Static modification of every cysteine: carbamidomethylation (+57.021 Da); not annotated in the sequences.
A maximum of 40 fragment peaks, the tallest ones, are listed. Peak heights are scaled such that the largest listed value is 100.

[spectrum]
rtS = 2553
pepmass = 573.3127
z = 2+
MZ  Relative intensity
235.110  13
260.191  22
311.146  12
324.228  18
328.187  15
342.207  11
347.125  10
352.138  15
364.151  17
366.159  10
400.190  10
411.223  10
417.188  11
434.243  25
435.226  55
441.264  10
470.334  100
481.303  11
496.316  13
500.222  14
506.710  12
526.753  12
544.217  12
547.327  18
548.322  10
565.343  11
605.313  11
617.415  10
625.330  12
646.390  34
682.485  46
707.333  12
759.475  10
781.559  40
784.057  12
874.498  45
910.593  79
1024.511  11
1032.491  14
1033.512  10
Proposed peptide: DGVDLVLTWK
Match probability: 99%
Formula: C53H84N12O16
Calculated mass: 1144.6128 Da
Error: -1.7 ppm
Share of listed intensity explained: 16%
Backbone bonds with an ion: 5 of 9
Organism: Caulobacter vibrioides
Stretches of unproven order: D1-V3, T8-K10
Annotation:
434.24	y3 +TWK
547.33	y4 +L
646.39	y5 +V
759.48	y6 +L
874.50	y7 +D

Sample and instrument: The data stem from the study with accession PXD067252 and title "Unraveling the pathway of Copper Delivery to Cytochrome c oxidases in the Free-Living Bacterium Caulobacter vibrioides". Source species: Caulobacter vibrioides NA1000. The sample: strain: NA1000; material: whole cells. Proteins were digested with trypsin. The spectra were recorded on timsTOF Pro.